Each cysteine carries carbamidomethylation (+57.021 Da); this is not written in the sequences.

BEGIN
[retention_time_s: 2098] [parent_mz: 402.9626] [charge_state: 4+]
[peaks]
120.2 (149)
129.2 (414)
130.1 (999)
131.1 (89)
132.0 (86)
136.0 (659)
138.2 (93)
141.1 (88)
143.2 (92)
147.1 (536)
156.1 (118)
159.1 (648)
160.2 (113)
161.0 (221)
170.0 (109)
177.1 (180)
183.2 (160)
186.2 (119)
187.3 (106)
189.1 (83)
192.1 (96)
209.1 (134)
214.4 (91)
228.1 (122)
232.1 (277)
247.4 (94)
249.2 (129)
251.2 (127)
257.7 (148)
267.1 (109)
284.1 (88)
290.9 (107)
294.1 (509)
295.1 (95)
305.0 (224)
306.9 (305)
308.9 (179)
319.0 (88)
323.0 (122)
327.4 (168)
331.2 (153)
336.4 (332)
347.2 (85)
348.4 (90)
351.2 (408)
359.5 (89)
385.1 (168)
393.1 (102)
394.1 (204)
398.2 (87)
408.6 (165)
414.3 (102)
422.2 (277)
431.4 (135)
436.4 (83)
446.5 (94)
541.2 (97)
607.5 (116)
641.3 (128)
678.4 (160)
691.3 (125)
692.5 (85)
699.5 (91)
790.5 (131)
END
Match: KRDWLSTNWAGFK - 99%
Mods: none | Formula: C75H109N21O19 | Calculated monoisotopic mass: 1607.8209 Da | Bond coverage: 5 of 12 | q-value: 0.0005 | Order not fixed by the main ion series: K1-R2, D3-W9
Assigned peaks: 120.2 [imm. F], 129.2 [y1-H2O+], 143.2 [b2++], 147.1 [y1+], 159.1 [imm. W], 267.1 [b2-H2O+], 294.1 [y2+], 351.2 [y3+], 422.2 [y4+]

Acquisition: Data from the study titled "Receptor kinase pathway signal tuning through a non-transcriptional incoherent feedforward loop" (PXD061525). The analysed material came from Arabidopsis thaliana. Conditions of this sample: treatment: mock; material: seedlings; time: 2 h treatment; extract: anti-GFP immunoprecipitate, MAKR5 gel band 60-100 kDa. Protein cleavage by trypsin. Instrument for these spectra: Orbitrap Fusion. Expect fragment mass errors of up to 0.5 m/z.